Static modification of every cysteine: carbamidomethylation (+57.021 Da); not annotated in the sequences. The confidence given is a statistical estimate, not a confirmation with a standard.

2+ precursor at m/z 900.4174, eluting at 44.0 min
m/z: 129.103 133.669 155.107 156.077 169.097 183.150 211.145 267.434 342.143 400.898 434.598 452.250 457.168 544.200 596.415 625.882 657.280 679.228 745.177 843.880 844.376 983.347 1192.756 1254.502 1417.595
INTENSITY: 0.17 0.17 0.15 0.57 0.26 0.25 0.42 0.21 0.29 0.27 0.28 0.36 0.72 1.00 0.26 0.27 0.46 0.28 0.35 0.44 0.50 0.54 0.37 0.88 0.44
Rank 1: LPATSAESESAVISDGEH, probable, 90%
Elemental formula: C74H118N20O32 | Calculated mass: 1798.8221 Da | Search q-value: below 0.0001 | Source protein: Hydroxymethylglutaryl-coenzyme A synthase C-terminal domain-containing protein (Hmgcs1, Q3UJQ2) | Species: Mus musculus | Stretches of unproven order: A3-T4, S5-V12, G16-E17
Peak labels: y1 at 156.077, y3 at 342.143, y4 at 457.168, y5 at 544.200, y6 at 657.280, y14 at 1417.595, y17++ at 843.880, b2 at 211.145, b5-H2O at 452.250, a2 at 183.150, PA internal at 169.097, y17++ 13C at 844.376

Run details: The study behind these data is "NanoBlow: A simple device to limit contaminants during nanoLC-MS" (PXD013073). The sample was prepared from Mus musculus. Proteins were proteolysed with trypsin. MS2 spectra: HCD, acquired on Q Exactive.